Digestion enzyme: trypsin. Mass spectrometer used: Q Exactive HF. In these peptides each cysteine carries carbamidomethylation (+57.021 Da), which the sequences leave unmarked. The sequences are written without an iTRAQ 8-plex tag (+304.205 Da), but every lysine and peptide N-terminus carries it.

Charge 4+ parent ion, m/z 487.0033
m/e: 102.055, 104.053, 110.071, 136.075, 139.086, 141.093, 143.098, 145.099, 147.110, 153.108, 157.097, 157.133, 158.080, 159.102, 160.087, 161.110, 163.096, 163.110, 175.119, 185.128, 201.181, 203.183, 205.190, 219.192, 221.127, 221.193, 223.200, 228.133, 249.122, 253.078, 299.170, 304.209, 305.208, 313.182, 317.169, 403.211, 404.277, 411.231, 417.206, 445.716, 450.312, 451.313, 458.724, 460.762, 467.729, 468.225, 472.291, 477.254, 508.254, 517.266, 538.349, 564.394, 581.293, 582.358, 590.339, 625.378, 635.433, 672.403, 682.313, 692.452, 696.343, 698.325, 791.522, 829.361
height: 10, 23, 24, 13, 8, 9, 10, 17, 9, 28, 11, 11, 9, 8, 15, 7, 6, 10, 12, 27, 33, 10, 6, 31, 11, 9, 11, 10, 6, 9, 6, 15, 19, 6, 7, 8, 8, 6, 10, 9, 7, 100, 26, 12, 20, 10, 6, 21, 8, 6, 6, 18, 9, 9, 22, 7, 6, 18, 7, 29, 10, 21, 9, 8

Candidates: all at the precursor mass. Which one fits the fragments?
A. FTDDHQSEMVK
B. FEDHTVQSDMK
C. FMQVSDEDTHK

B; FEDHTVQSDMK.

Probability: 99%
Fragment ions:
102.055,imm E
104.053,imm M
110.071,imm H
417.206,b4^2
451.313,y1
458.724,b5-H2O^2
467.729,b5^2
508.254,b6-H2O^2
517.266,b6^2
581.293,b7^2
582.358,y2
682.313,b9^2
696.343,b3